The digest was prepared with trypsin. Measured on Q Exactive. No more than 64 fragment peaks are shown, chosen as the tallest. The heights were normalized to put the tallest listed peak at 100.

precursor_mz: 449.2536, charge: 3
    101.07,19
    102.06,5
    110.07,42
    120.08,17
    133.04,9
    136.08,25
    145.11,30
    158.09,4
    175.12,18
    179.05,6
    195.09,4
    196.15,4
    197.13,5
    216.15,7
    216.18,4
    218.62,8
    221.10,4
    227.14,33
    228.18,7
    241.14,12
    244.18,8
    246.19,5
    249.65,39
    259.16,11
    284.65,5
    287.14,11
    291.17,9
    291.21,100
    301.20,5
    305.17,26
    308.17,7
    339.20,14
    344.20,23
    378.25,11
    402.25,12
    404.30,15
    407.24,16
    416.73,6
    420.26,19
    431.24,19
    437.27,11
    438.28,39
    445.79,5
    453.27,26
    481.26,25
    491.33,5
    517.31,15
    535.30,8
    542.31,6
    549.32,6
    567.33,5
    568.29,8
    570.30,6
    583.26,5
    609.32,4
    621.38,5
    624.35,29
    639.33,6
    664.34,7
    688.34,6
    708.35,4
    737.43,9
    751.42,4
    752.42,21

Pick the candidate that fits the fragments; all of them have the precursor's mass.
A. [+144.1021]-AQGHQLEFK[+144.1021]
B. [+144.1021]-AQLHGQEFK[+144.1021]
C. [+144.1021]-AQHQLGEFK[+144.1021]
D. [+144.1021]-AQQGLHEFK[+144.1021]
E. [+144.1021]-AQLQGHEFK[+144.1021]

C, peptide [+144.1021]-AQHQLGEFK[+144.1021]. A count of matched b and y ions gives 5 for A, 6 for B, 11 for C, 5 for D and 5 for E.

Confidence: 0.99
Identified fragments: 101.07 (Q immonium) | 102.06 (E immonium) | 110.07 (H immonium) | 120.08 (F immonium) | 145.11 (whole tag) | 216.15 (b1) | 241.14 (b3(2+)) | 291.21 (y1) | 305.17 (b4(2+)) | 344.20 (b2) | 438.28 (y2) | 453.27 (a3) | 481.26 (b3) | 549.32 (y3-18) | 567.33 (y3) | 609.32 (b4) | 624.35 (y4) | 737.43 (y5)